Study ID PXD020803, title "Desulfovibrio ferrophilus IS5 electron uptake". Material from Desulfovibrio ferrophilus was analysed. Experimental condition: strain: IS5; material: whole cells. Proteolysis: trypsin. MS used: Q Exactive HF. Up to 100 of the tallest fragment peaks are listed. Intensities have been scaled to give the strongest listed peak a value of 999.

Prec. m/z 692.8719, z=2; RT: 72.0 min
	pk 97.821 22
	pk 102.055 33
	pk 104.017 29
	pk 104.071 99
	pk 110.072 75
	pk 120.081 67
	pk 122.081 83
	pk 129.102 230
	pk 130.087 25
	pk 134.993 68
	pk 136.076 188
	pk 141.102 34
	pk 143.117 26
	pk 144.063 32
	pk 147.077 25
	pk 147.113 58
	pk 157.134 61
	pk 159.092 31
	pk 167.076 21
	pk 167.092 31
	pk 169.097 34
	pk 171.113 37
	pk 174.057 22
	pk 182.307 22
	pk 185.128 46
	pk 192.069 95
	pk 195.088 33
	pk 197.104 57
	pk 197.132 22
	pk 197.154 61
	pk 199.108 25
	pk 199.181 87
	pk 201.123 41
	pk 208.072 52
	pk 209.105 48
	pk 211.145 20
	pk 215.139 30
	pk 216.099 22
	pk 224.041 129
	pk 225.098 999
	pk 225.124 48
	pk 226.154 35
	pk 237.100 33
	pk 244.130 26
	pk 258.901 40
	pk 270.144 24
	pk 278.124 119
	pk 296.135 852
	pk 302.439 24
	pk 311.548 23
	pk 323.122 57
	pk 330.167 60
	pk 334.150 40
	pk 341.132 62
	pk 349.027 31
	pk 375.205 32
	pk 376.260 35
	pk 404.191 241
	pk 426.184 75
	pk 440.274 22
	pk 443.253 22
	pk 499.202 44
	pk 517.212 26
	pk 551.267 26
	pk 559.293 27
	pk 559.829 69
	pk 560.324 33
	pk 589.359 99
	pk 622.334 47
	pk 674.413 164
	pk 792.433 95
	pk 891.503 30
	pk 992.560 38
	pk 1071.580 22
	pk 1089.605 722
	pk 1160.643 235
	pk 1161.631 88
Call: SHAPTVVAGRYGLG (highly likely)
Modifications: none; Monoisotopic mass: 1383.7259 Da; Error: +2.4 ppm; Explained intensity: 55%; Backbone bonds with an ion: 6 of 13; Organism: Desulfovibrio ferrophilus; Termini: one end was not made by the enzyme
Peak identities: 622.334: y6 | 792.433: y8 | 891.503: y9 | 992.560: y10 | 1089.605: y11 | 1160.643: y12 | 225.098: b2 | 296.135: b3 | 171.113: y2-H2O | 278.124: b3-H2O | 197.104: a2 | 141.102: int. AP-CO | 169.097: int. AP | 199.108: int. PT | 201.123: int. TV | 209.105: int. HA | 270.144: int. APT | 110.072: imm H | 136.076: imm Y